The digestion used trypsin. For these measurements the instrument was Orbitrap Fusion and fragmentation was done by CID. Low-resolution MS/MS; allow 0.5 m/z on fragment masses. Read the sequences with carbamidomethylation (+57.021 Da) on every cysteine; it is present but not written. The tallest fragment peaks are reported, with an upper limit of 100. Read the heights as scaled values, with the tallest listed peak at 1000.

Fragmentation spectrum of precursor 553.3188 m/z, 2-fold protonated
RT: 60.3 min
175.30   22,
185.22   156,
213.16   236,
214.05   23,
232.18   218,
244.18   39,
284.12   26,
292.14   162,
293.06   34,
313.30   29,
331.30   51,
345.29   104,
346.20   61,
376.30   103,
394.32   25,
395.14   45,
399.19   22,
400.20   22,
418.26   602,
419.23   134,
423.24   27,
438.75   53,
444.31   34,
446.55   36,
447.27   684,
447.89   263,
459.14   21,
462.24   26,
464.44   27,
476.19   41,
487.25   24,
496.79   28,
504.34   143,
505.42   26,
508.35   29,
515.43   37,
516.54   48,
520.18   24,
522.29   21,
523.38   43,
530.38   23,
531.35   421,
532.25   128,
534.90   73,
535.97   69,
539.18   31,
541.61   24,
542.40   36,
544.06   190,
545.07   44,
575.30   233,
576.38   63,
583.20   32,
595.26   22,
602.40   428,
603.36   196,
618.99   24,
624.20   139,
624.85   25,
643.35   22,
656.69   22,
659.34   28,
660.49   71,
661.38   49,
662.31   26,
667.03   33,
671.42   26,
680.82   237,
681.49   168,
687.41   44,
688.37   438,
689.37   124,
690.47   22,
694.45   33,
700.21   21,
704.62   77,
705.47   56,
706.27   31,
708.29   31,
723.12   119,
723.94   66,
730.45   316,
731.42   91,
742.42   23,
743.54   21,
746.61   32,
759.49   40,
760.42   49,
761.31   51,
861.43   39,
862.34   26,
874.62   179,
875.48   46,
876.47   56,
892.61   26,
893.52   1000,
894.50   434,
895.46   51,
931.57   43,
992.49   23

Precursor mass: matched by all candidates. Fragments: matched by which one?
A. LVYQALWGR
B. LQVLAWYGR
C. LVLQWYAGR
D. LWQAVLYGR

Result: A, LVYQALWGR. Compare the matched b and y ions: 17 for A, 7 for B, 9 for C and 8 for D.

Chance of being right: 99%
Explained peaks: 175.30 y1 | 185.22 a2 | 213.16 b2 | 232.18 y2 | 376.30 b3 | 400.20 y3-H2O | 418.26 y3 | 419.23 y3 isotope | 447.27 y7^2+ | 487.25 b4-NH3 | 504.34 b4 | 505.42 b4 isotope | 531.35 y4 | 532.25 y4 isotope | 575.30 b5 | 576.38 b5 isotope | 602.40 y5 | 603.36 y5 isotope | 671.42 b6-NH3 | 688.37 b6 | 689.37 b6 isotope | 730.45 y6 | 731.42 y6 isotope | 874.62 b7 | 876.47 y7-NH3 | 893.52 y7 | 894.50 y7 isotope | 931.57 b8 | 992.49 y8